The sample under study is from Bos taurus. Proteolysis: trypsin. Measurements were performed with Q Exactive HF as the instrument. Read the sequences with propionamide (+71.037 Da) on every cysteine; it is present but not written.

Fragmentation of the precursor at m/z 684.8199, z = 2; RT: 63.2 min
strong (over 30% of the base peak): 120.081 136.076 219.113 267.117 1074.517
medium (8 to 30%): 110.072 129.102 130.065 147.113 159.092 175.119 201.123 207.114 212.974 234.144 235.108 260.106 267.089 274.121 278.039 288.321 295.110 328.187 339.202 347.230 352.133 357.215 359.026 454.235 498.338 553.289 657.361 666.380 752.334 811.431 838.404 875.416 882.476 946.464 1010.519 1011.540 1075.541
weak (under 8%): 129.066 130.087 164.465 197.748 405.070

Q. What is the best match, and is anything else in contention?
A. YMGAAAM(ox)YFISK (99%)

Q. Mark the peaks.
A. 120.08: immonium F, 129.07: internal GA, 129.10: y1-H2O+, 130.09: y1-NH3+, 136.08: immonium Y, 147.11: y1+, 201.12: internal IS, 234.14: y2+, 260.11: internal MGA, 267.12: a2+, 295.11: b2+, 347.23: y3+, 352.13: b3+, 657.36: y5+, 811.43: y7-CH4SO+, 875.42: y7+, 946.46: y8+, 1074.52: y10+